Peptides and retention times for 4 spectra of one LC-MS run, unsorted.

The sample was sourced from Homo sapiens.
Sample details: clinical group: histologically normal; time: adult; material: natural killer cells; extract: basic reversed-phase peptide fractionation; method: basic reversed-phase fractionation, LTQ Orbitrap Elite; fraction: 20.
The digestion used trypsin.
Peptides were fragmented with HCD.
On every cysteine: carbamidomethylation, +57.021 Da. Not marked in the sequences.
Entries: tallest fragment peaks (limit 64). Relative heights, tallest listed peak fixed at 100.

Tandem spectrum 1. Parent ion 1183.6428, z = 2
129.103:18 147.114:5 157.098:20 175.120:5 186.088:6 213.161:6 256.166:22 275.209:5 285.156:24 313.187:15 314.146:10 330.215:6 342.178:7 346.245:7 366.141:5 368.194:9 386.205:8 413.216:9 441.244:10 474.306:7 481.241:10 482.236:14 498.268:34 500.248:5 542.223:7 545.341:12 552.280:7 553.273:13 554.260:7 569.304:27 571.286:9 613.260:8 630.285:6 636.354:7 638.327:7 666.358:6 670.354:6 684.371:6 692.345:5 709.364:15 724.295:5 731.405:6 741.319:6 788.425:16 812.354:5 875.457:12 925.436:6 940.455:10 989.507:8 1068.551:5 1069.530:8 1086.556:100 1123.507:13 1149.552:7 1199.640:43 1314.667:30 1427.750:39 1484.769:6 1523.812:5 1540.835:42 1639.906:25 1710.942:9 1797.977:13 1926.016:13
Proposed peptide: [Carbamyl]-LVGQGASAVLLDLPNSGGEAQAKK, 0.99
Assignments: 129.10 (a1); 147.11 (y1); 157.10 (b1); 186.09 (int. GQ); 213.16 (int. VL); 256.17 (b2); 275.21 (y2); 285.16 (int. VGQ); 313.19 (b3); 314.15 (int. GQGA); 342.18 (int. VGQG); 346.25 (y3); 441.24 (b4); 474.31 (y4); 481.24 (b5-NH3); 498.27 (b5); 542.22 (int. PNSGGE); 545.34 (y5); 552.28 (b6-NH3); 569.30 (b6); 638.33 (b7-H2O); 709.36 (b8-H2O); 731.41 (y7); 788.43 (y8); 875.46 (y9); 989.51 (y10); 1068.55 (y11-H2O); 1069.53 (y11-NH3); 1086.56 (y11); 1199.64 (y12); 1314.67 (y13); 1427.75 (y14); 1523.81 (y15-NH3); 1540.84 (y15); 1639.91 (y16); 1710.94 (y17); 1797.98 (y18); 1926.02 (y20)
Retention time: 66.8 min

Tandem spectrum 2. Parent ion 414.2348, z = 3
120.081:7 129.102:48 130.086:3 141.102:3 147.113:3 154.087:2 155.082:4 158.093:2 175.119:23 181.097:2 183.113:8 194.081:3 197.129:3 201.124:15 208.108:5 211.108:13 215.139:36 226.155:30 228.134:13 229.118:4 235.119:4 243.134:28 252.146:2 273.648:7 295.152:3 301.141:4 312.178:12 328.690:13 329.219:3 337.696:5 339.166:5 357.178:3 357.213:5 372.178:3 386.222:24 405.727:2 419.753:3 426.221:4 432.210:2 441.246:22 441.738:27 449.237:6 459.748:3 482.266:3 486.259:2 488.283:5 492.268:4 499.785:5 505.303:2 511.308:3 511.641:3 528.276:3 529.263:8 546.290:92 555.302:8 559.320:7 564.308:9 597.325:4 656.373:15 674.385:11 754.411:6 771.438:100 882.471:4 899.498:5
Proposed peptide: IEVQPKPHHR, 0.99
Assignments: 158.09 (y1-NH3); 175.12 (y1); 201.12 (int. EV-CO); 211.11 (int. EV-H2O); 215.14 (a2); 226.16 (int. PK); 228.13 (int. VQ); 229.12 (int. EV); 235.12 (int. PH); 243.13 (b2); 273.65 (y4++); 295.15 (y2-NH3); 312.18 (y2); 337.70 (y5++); 339.17 (int. EVQ-H2O); 357.18 (int. EVQ); 372.18 (int. PHH); 386.22 (y6++); 432.21 (y3-NH3); 441.74 (y7-NH3++); 449.24 (y3); 499.79 (y8++); 528.28 (y4-H2O); 529.26 (y4-NH3); 546.29 (y4); 555.30 (y9-H2O++); 564.31 (y9++); 597.33 (int. PKPHH); 674.39 (y5); 754.41 (y6-NH3); 771.44 (y6); 882.47 (y7-NH3); 899.50 (y7)
Retention time: 8.9 min

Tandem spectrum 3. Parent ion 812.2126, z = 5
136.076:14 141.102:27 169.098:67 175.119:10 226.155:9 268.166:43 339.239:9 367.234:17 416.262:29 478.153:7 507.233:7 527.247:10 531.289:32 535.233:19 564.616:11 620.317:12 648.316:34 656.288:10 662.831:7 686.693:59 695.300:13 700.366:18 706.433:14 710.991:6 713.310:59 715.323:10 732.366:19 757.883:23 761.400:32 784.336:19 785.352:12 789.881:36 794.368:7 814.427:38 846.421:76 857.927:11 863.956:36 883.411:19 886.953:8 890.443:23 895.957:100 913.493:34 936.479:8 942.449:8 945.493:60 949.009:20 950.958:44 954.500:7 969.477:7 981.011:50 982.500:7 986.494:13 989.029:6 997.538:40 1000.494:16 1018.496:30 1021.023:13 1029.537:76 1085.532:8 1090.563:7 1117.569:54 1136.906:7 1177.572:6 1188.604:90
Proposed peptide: AYYHLLEQVAPKGDEEGVPAVVIDM[Oxidation]SGLREKDDIQR, 0.99
Assignments: 136.08 (immonium Y); 141.10 (int. AP-CO); 169.10 (int. AP); 175.12 (y1); 226.16 (int. PK); 268.17 (int. VAP); 367.23 (int. VPAV); 416.26 (y3); 507.23 (a4); 527.25 (int. PKGDE); 531.29 (y4); 535.23 (b4); 564.62 (y14+++); 620.32 (a5); 648.32 (b5); 656.29 (int. PKGDEE); 686.69 (y18+++); 700.37 (y12-CH4SO++); 732.37 (y12++); 757.88 (y13-CH4SO++); 761.40 (b6); 789.88 (y13++); 814.43 (y14-CH4SO++); 846.42 (y14++); 857.93 (b15++); 863.96 (y15-CH4SO++); 886.95 (y15-H2O++); 890.44 (b7); 895.96 (y15++); 913.49 (y16-CH4SO++); 936.48 (y16-H2O++); 942.45 (b17-NH3++); 945.49 (y16++); 949.01 (y17-CH4SO++); 950.96 (b17++); 981.01 (y17++); 997.54 (y18-CH4SO++); 1000.49 (b18++); 1018.50 (b8); 1021.02 (y18-NH3++); 1029.54 (y18++); 1117.57 (b9); 1188.60 (b10)
Retention time: 53.3 min

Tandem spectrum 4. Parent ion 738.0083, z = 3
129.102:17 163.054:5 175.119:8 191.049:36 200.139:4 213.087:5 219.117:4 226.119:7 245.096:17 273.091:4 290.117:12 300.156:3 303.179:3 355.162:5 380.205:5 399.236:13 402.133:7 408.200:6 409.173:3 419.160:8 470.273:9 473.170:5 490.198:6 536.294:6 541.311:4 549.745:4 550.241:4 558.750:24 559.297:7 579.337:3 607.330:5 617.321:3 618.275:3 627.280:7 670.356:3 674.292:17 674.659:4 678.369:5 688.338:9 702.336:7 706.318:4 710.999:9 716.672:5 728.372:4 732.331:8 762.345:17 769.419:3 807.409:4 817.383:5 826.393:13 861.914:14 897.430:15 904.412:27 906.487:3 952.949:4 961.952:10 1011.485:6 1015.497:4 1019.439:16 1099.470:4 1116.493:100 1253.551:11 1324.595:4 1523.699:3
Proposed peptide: [Carbamyl]-M[Oxidation]VEAAKGAAAHPDSEEQQQR, 0.99
Assignments: 163.05 (a1); 175.12 (y1); 191.05 (b1); 200.14 (int. AK); 213.09 (int. PD); 226.12 (b2-CH4SO); 290.12 (b2); 300.16 (int. VEA); 303.18 (y2); 355.16 (b3-CH4SO); 419.16 (b3); 490.20 (b4); 549.75 (y9-H2O++); 550.24 (y9-NH3++); 558.75 (y9++); 559.30 (y4); 618.28 (y10-H2O++); 627.28 (y10++); 674.66 (y19+++); 688.34 (y5); 716.67 (p-CH4SO+++); 732.33 (p-NH3+++); 762.35 (y14++); 817.38 (b8); 826.39 (y15++); 861.91 (y16++); 897.43 (y17++); 904.41 (y7); 952.95 (y18-H2O++); 961.95 (y18++); 1011.49 (y19++); 1019.44 (y8); 1099.47 (y9-NH3); 1116.49 (y9); 1253.55 (y10); 1324.60 (y11); 1523.70 (y14)
Retention time: 18.1 min